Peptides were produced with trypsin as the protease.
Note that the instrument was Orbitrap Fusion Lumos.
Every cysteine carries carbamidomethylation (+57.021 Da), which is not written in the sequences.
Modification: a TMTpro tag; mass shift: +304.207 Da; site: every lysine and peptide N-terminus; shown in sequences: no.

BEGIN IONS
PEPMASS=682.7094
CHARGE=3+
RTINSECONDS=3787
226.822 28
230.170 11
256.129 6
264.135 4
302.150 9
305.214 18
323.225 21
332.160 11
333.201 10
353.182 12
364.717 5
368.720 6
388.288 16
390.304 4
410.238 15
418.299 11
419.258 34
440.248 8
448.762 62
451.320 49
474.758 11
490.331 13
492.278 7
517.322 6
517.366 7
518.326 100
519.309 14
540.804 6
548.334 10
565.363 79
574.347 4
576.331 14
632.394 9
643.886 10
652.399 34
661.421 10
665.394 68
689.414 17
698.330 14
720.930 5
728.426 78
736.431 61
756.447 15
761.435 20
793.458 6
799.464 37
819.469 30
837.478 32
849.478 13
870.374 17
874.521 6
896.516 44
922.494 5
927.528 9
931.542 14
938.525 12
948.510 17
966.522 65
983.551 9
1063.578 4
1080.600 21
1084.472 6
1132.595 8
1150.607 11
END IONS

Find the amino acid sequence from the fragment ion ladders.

A precursor at m/z 682.7094 with charge 3+ means a neutral mass of 2045.106 Da.

We read the y series from the C-terminus, starting from water plus a proton (19.018):
y1 451.320: +432.302 = K(+304.21)
y2 565.363: +114.043 = N
y3 728.426: +163.063 = Y
y4 799.464: +71.038 = A
y5 896.516: +97.052 = P
y6 983.551: +87.035 = S
y7 1080.600: +97.049 = P
Beyond the last y ion, up to the whole peptide (MH+): 965.51 = a stretch of undetermined residues

b series from the N-terminal end, starting value H+ (1.007):
b1 419.258: +418.251 = N with the terminal +304.21
b2 518.326: +99.068 = V
b3 665.394: +147.068 = F
b4 736.431: +71.037 = A
b5 837.478: +101.047 = T
b6 966.522: +129.044 = E
b7 1063.578: +97.056 = P
b8 1150.607: +87.029 = S

Peptide match NVFATEPSPAYNK; calc. mass 2045.108 Da.

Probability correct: 99%
Matched peaks: 518.326 b2, 565.363 y2, 728.426 y3, 665.394 b3, 966.522 b6, 448.762 y5++, 736.431 b4, 451.320 y1, 896.516 y5, 799.464 y4, 419.258 b1, 837.478 b5, 819.469 b5-H2O, 1080.600 y7, 305.214 whole tag, 948.510 b6-H2O, 490.331 a2, 938.525 a6, 353.182 internal PSPA, 1150.607 b8, 332.160 internal PAY, 548.334 y2-NH3, 983.551 y6, 1132.595 b8-H2O, 440.248 y5-NH3++, 492.278 y6++, 540.804 y7++, 256.129 internal SPA, 364.717 y3++, 1063.578 b7
Probably mixed in: IVDELGVADAHPAGARPFKR [z=4] - 517.366 b2, 632.394 b3, 761.435 b4, 874.521 b5, 931.542 b6